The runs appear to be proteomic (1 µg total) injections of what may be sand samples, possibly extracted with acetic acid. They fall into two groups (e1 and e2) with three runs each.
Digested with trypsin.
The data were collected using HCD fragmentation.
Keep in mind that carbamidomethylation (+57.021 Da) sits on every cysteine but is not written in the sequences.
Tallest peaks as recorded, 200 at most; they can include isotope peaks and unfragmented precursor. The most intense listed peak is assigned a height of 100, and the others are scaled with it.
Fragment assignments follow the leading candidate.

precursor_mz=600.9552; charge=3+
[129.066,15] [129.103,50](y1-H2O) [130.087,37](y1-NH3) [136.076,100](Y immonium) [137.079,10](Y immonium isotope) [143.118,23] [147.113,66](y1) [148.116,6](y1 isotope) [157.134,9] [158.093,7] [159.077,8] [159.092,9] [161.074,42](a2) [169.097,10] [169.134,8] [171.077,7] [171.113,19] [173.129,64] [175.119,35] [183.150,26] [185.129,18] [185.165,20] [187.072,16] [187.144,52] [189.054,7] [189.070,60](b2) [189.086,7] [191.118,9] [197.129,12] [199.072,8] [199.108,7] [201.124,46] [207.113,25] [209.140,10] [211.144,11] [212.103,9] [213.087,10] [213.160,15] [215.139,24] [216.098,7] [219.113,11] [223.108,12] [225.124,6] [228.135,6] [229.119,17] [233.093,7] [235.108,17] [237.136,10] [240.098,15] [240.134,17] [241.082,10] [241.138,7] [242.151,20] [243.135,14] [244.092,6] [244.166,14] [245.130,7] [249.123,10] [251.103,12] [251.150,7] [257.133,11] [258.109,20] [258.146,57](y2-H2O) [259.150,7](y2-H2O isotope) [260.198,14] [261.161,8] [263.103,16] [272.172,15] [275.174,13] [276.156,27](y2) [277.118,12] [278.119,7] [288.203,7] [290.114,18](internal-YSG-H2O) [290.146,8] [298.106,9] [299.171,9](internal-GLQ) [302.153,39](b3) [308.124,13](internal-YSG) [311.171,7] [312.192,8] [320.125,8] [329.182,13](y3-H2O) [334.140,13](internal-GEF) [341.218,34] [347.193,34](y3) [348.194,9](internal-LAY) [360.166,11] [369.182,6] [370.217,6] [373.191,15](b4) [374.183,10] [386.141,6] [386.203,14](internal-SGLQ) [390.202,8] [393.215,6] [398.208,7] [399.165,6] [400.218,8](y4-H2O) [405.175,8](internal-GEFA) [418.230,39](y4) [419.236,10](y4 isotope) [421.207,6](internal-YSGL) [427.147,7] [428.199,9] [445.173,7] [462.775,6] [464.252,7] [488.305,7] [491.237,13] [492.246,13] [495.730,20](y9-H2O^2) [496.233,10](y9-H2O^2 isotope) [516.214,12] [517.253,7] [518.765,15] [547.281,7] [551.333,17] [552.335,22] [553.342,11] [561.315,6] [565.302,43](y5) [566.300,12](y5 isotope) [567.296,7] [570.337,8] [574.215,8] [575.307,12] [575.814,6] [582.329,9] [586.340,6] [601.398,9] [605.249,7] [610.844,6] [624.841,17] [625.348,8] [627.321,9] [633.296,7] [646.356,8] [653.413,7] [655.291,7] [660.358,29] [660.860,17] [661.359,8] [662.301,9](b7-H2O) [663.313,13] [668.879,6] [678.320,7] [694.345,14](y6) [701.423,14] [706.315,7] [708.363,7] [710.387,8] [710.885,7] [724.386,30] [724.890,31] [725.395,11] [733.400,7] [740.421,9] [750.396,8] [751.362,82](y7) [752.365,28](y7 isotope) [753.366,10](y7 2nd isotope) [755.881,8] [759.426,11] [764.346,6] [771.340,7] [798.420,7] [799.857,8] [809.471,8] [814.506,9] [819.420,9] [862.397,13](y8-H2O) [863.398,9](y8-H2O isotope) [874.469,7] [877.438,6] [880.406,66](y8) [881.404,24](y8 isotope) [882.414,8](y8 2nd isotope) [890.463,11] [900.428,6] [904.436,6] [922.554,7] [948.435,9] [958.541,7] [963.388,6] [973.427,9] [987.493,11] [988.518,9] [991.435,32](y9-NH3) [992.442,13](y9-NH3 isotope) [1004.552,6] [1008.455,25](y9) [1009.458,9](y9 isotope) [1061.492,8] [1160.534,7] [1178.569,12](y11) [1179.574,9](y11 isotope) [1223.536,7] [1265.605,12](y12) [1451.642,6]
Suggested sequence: GMLAYSGLQEGEFAAEK, 99%
Modified residues: none | Chemical formula: C79H121N19O27S | Calculated monoisotopic mass: 1799.8400 Da | Matched intensity: 40% | Observed mass: 1799.844 Da